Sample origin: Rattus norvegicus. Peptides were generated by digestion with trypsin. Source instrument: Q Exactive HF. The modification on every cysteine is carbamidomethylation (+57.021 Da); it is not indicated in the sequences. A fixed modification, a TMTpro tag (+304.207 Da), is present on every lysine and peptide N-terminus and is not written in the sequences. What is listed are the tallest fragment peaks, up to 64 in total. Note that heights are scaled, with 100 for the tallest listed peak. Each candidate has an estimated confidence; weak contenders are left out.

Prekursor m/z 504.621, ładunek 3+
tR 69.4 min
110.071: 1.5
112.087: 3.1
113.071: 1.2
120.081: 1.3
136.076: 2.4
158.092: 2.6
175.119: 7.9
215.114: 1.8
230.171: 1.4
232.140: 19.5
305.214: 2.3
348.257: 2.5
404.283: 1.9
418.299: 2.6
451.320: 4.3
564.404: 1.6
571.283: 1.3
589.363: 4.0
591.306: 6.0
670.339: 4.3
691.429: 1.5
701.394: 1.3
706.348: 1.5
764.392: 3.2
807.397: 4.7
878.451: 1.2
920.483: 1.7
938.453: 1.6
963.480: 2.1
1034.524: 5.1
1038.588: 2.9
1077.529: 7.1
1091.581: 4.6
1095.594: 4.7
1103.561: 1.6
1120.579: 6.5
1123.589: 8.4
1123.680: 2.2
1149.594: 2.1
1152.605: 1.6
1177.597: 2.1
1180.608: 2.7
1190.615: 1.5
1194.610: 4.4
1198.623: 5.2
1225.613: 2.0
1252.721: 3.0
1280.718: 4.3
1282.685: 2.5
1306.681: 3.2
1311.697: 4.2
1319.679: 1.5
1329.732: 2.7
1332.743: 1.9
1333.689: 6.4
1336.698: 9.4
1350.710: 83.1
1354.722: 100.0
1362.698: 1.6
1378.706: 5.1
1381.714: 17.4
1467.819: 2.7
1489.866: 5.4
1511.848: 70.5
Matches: no confident match